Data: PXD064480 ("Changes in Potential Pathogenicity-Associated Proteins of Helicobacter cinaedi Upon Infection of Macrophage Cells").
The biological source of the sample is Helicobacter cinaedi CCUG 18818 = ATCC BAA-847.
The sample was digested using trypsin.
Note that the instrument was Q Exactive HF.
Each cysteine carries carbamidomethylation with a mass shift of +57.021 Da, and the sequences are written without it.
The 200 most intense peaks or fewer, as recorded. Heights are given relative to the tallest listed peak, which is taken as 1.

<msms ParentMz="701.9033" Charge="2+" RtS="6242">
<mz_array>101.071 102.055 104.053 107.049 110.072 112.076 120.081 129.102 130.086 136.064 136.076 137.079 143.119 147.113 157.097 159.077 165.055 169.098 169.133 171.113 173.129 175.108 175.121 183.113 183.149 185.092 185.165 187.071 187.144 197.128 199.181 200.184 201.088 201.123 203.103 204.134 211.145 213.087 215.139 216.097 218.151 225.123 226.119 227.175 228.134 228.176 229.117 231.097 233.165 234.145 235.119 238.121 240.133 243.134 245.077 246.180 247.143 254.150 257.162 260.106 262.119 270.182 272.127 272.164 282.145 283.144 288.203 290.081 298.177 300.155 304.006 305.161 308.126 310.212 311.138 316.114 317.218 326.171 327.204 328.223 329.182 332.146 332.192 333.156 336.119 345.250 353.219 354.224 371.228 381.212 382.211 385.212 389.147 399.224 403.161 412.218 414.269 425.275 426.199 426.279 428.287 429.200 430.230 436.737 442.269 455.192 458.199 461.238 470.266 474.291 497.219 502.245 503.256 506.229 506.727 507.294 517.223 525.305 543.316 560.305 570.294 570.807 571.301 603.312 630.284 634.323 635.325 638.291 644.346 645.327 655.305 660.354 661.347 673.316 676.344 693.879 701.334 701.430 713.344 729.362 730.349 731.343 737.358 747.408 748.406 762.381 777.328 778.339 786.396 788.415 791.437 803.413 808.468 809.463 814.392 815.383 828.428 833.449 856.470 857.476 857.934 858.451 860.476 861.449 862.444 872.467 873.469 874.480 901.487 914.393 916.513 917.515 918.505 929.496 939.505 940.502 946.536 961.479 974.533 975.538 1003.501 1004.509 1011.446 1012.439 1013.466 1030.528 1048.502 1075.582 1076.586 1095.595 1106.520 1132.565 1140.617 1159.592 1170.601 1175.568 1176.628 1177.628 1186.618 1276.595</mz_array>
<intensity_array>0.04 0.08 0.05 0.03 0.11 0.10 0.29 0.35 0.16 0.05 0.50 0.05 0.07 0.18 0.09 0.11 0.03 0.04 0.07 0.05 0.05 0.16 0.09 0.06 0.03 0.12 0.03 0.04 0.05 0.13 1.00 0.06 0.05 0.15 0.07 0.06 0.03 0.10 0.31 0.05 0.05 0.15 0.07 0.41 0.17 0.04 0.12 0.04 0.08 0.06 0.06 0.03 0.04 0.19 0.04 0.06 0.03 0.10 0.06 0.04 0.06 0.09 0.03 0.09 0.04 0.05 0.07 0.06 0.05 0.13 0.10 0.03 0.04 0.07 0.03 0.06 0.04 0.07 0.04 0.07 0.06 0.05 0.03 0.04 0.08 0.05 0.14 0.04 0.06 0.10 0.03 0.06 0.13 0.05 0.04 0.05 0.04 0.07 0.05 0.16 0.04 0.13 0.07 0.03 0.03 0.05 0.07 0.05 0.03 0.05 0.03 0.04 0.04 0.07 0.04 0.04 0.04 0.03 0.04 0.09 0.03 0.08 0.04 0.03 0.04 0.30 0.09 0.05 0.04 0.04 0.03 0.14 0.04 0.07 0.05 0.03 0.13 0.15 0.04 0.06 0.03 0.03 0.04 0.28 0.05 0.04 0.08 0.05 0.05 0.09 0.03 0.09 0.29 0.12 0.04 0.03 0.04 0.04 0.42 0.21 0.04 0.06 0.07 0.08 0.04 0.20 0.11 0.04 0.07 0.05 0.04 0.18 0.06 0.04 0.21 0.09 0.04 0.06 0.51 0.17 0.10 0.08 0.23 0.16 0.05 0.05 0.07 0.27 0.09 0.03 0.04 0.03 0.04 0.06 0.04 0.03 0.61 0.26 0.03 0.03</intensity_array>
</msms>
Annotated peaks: 102.055 is imm(E) | 129.102 is y1-H2O | 130.086 is y1-NH3 | 147.113 is y1 | 199.181 is a2 | 200.184 is a2 iso1 | 216.097 is internal-TGG | 227.175 is b2 | 228.134 is internal-GGL | 228.176 is b2 iso1 | 246.180 is y2 | 310.212 is b3-H2O | 328.223 is b3 | 329.182 is internal-TGGL | 345.250 is y3 | 389.147 is internal-CEV | 403.161 is internal-ICE | 474.291 is y4 | 525.305 is b6-H2O | 543.316 is b6 | 634.323 is y5 | 635.325 is y5 iso1 | 747.408 is y6 | 748.406 is y6 iso1 | 917.515 is y8 | 974.533 is y9 | 975.538 is y9 iso1 | 1075.582 is y10 | 1076.586 is y10 iso1 | 1159.592 is y11-NH3 | 1176.628 is y11 | 1177.628 is y11 iso1
Suggested sequence: IITTGGLICEVVK
Confidence: firm, 99%
Calculated mass: 1401.7901 Da
Mass error: +1.4 ppm
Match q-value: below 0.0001
Source protein: Sec translocon accessory complex subunit YajC (yajC, A0AAI8QGQ9)
Protein's organism: Helicobacter cinaedi